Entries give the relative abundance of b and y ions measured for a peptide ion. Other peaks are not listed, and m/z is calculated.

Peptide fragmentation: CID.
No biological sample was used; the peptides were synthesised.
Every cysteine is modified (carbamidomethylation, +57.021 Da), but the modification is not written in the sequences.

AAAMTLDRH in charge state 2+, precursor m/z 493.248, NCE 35
m/z = 143.08, rel = 30, label = b2
m/z = 156.08, rel = 220, label = y1
m/z = 214.12, rel = 290, label = b3
m/z = 270.65, rel = 10, label = y4^2+
m/z = 312.18, rel = 340, label = y2
m/z = 321.17, rel = 90, label = y5^2+
m/z = 345.16, rel = 50, label = b4
m/z = 386.69, rel = 350, label = y6^2+
m/z = 415.71, rel = 30, label = b8^2+
m/z = 422.21, rel = 999, label = y7^2+
m/z = 427.20, rel = 320, label = y3
m/z = 446.21, rel = 90, label = b5
m/z = 457.73, rel = 280, label = y8^2+
m/z = 540.29, rel = 509, label = y4
m/z = 559.29, rel = 40, label = b6
m/z = 641.34, rel = 979, label = y5
m/z = 674.32, rel = 120, label = b7
m/z = 772.38, rel = 340, label = y6
m/z = 830.42, rel = 649, label = b8
m/z = 843.41, rel = 190, label = y7

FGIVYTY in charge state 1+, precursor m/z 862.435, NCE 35
m/z = 283.13, rel = 81, label = y2
m/z = 318.18, rel = 149, label = b3
m/z = 417.25, rel = 243, label = b4
m/z = 446.19, rel = 149, label = y3
m/z = 545.26, rel = 95, label = y4
m/z = 580.31, rel = 770, label = b5
m/z = 658.34, rel = 162, label = y5
m/z = 681.36, rel = 999, label = b6
m/z = 715.37, rel = 40, label = y6

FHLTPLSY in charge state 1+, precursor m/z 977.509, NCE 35
m/z = 285.13, rel = 190, label = b2
m/z = 382.20, rel = 10, label = y3
m/z = 398.22, rel = 370, label = b3
m/z = 479.25, rel = 569, label = y4
m/z = 499.27, rel = 999, label = b4
m/z = 580.30, rel = 400, label = y5
m/z = 596.32, rel = 20, label = b5
m/z = 693.38, rel = 100, label = y6
m/z = 709.40, rel = 330, label = b6
m/z = 796.44, rel = 699, label = b7
m/z = 830.44, rel = 80, label = y7

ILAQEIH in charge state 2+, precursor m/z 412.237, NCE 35
m/z = 156.08, rel = 20, label = y1
m/z = 227.18, rel = 350, label = b2
m/z = 269.16, rel = 30, label = y2
m/z = 298.21, rel = 50, label = b3
m/z = 299.15, rel = 30, label = y5^2+
m/z = 355.70, rel = 30, label = y6^2+
m/z = 398.20, rel = 40, label = y3
m/z = 526.26, rel = 70, label = y4
m/z = 555.31, rel = 20, label = b5
m/z = 597.30, rel = 999, label = y5
m/z = 668.40, rel = 10, label = b6
m/z = 710.38, rel = 80, label = y6

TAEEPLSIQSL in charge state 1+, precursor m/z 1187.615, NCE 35
m/z = 431.18, rel = 50, label = b4
m/z = 460.28, rel = 10, label = y4
m/z = 528.23, rel = 10, label = b5
m/z = 547.31, rel = 40, label = y5
m/z = 641.31, rel = 200, label = b6
m/z = 728.35, rel = 170, label = b7
m/z = 757.45, rel = 999, label = y7
m/z = 841.43, rel = 889, label = b8
m/z = 886.49, rel = 190, label = y8
m/z = 969.49, rel = 529, label = b9
m/z = 1015.53, rel = 90, label = y9
m/z = 1056.52, rel = 470, label = b10

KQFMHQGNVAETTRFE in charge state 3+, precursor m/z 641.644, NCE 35
m/z = 257.16, rel = 20, label = b2
m/z = 276.64, rel = 20, label = y4^2+
m/z = 295.13, rel = 50, label = y2
m/z = 336.67, rel = 20, label = b5^2+
m/z = 400.70, rel = 130, label = b6^2+
m/z = 404.23, rel = 40, label = b3
m/z = 429.21, rel = 90, label = b7^2+
m/z = 451.23, rel = 70, label = y3
m/z = 476.74, rel = 30, label = y8^2+
m/z = 486.23, rel = 330, label = b8^2+
m/z = 533.76, rel = 30, label = y9^2+
m/z = 535.27, rel = 50, label = b4
m/z = 535.76, rel = 909, label = b9^2+
m/z = 552.28, rel = 210, label = y4
m/z = 562.27, rel = 40, label = y10^2+
m/z = 571.28, rel = 669, label = b10^2+
m/z = 626.30, rel = 190, label = y11^2+
m/z = 635.80, rel = 70, label = b11^2+
m/z = 653.33, rel = 410, label = y5
m/z = 672.33, rel = 270, label = b5
m/z = 686.33, rel = 150, label = b12^2+
m/z = 694.83, rel = 210, label = y12^2+
m/z = 736.85, rel = 50, label = b13^2+
m/z = 760.35, rel = 60, label = y13^2+
m/z = 782.37, rel = 629, label = y6
m/z = 800.39, rel = 50, label = b6
m/z = 814.90, rel = 170, label = b14^2+
m/z = 833.89, rel = 280, label = y14^2+
m/z = 853.41, rel = 999, label = y7
m/z = 857.41, rel = 30, label = b7
m/z = 888.44, rel = 290, label = b15^2+
m/z = 897.92, rel = 500, label = y15^2+
m/z = 952.47, rel = 120, label = y8
m/z = 971.45, rel = 40, label = b8
m/z = 1066.52, rel = 30, label = y9
m/z = 1070.52, rel = 20, label = b9
m/z = 1123.54, rel = 80, label = y10
m/z = 1141.56, rel = 20, label = b10
m/z = 1251.60, rel = 20, label = y11

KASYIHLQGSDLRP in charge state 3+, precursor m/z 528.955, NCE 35
m/z = 272.17, rel = 10, label = y2
m/z = 350.69, rel = 90, label = b6^2+
m/z = 385.26, rel = 999, label = y3
m/z = 386.70, rel = 210, label = y7^2+
m/z = 407.23, rel = 50, label = b7^2+
m/z = 443.24, rel = 60, label = y8^2+
m/z = 471.26, rel = 150, label = b8^2+
m/z = 499.77, rel = 20, label = b9^2+
m/z = 500.28, rel = 30, label = y4
m/z = 511.77, rel = 70, label = y9^2+
m/z = 543.29, rel = 30, label = b10^2+
m/z = 563.32, rel = 40, label = b5
m/z = 568.31, rel = 30, label = y10^2+
m/z = 587.31, rel = 30, label = y5
m/z = 600.80, rel = 739, label = b11^2+
m/z = 644.34, rel = 200, label = y6
m/z = 649.85, rel = 30, label = y11^2+
m/z = 657.35, rel = 10, label = b12^2+
m/z = 693.36, rel = 190, label = y12^2+
m/z = 700.38, rel = 120, label = b6
m/z = 728.88, rel = 729, label = y13^2+
m/z = 735.40, rel = 20, label = b13^2+
m/z = 772.39, rel = 110, label = y7
m/z = 813.46, rel = 60, label = b7
m/z = 885.48, rel = 50, label = y8
m/z = 1022.54, rel = 20, label = y9